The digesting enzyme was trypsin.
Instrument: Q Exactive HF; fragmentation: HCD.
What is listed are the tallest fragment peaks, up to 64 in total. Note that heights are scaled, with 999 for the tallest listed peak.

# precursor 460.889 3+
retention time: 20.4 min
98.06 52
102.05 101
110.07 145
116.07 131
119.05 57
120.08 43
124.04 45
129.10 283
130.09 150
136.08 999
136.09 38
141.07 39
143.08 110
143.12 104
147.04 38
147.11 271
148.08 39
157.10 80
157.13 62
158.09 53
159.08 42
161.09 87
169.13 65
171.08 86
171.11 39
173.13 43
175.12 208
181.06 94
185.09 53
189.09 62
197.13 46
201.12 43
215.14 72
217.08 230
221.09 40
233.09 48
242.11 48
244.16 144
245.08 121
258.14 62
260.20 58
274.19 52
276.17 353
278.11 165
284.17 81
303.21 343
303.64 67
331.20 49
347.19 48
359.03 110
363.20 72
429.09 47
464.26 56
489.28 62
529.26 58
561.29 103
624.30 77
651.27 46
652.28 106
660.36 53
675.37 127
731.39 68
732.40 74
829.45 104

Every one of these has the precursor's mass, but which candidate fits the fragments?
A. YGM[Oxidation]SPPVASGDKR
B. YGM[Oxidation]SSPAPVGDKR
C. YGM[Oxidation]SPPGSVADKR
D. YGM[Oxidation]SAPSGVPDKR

C, YGM[Oxidation]SPPGSVADKR. Matched ions (b and y): 5 for A, 3 for B, 7 for C and 3 for D.

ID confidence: 99%
Identified fragments: 136.08 Imm-Y; 158.09 y1-NH3; 175.12 y1; 221.09 b2; 242.11 int. PGS; 258.14 int. SVA; 303.21 y2; 489.28 y4; 675.37 y6; 732.40 y7; 829.45 y8